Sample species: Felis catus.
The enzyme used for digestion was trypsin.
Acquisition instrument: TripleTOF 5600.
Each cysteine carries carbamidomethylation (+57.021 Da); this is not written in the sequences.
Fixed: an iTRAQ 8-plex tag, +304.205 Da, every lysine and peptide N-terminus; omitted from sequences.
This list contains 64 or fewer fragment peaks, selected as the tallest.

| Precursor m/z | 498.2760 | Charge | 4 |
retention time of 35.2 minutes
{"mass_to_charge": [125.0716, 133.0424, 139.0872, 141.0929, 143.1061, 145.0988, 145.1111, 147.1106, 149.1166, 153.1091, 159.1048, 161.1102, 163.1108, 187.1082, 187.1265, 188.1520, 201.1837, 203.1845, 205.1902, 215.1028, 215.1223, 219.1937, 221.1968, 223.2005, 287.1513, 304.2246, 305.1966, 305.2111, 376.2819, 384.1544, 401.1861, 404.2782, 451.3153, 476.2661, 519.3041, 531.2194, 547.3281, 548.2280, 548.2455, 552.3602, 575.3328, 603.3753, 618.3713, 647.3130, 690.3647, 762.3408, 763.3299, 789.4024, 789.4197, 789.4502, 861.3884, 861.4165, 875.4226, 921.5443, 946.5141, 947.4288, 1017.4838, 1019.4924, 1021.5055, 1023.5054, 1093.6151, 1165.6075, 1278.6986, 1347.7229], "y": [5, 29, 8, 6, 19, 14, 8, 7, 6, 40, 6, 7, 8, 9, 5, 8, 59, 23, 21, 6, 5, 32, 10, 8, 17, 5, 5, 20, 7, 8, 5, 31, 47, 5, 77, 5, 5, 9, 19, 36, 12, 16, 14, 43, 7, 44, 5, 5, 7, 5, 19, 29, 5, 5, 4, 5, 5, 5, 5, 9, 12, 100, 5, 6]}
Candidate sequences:
1) VDVFREDLCTK (very high)
Mods: only the fixed ones
Formula: C73[13C]14H144N22[15N]2O26S
Calculated monoisotopic mass: 1989.0815 Da
Error: -3.3 ppm
Intensity explained: 38%
Bond coverage: 8 of 10
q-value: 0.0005
Protein: Proteasome activator complex subunit 1 (PSME1, A0ABI7ZZE2)
Location: 14-24
Organism: Felis catus
Order not shown by the fragments: F4-R5, E6-D7
What each peak is:
- y(1) +K, 451.3153
- y(2) +T, 552.3602
- b(1) +V, 404.2782
- b(2) +D, 519.3041
- b(3) +V, 618.3713
- b(5) +FR, 921.5443
- b(7) +ED, 1165.6075
- b(8) +L, 1278.6986
- a(1), 376.2819
- FRED internal, 548.2455
- Imm-C(cam), 133.0424
- intact tag, 305.2111